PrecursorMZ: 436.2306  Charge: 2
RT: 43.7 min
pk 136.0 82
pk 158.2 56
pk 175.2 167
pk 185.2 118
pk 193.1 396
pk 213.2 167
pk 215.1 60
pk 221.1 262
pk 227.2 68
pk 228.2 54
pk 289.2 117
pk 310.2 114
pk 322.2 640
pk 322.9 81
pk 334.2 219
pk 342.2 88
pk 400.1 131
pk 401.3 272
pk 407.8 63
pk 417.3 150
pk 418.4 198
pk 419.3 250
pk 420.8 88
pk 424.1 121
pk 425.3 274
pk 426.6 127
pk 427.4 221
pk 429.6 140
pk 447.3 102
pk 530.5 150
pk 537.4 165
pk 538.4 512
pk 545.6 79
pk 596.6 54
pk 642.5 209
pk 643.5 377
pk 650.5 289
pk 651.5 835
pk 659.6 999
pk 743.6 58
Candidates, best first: {"GYILN(+0.98)YK": "98%"}
Theoretical neutral mass: 870.4487 Da | Precursor mass error: -2.4 ppm | Explained intensity: 37% | Backbone bonds with an ion: 5 of 6 | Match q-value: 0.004
Interpreted peaks:
pk 136.0 82 imm Y
pk 158.2 56 ?
pk 175.2 167 ?
pk 185.2 118 ?
pk 193.1 396 a2
pk 213.2 167 ?
pk 215.1 60 ?
pk 221.1 262 b2
pk 227.2 68 ?
pk 228.2 54 ?
pk 289.2 117 ?
pk 310.2 114 y2
pk 322.2 640 ?
pk 322.9 81 ?
pk 334.2 219 b3
pk 342.2 88 ?
pk 400.1 131 ?
pk 401.3 272 ?
pk 407.8 63 y6(2+)
pk 417.3 150 ?
pk 418.4 198 ?
pk 419.3 250 ?
pk 420.8 88 ?
pk 424.1 121 ?
pk 425.3 274 y3
pk 426.6 127 ?
pk 427.4 221 precursor-18(2+)
pk 429.6 140 ?
pk 447.3 102 b4
pk 530.5 150 ?
pk 537.4 165 ?
pk 538.4 512 y4
pk 545.6 79 b5-17
pk 596.6 54 ?
pk 642.5 209 ?
pk 643.5 377 ?
pk 650.5 289 ?
pk 651.5 835 y5
pk 659.6 999 ?
pk 743.6 58 ?

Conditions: Organism of origin: Bacteroides thetaiotaomicron. Bacteroides thetaiotaomicron strain 3731 was grown on seaweed-derived carrageenan or galactose as the sole carbon source, in triplicate. Soluble, secreted and membrane proteomes were enriched and analysed by LC-MS/MS to find proteins used in seaweed polysaccharide degradation. Sample conditions: strain: 3731. Proteolytic enzyme: trypsin. Tandem mass spectra were obtained on LTQ Orbitrap Classic by means of CID fragmentation. The fragment scans are low resolution (about ±0.5 m/z).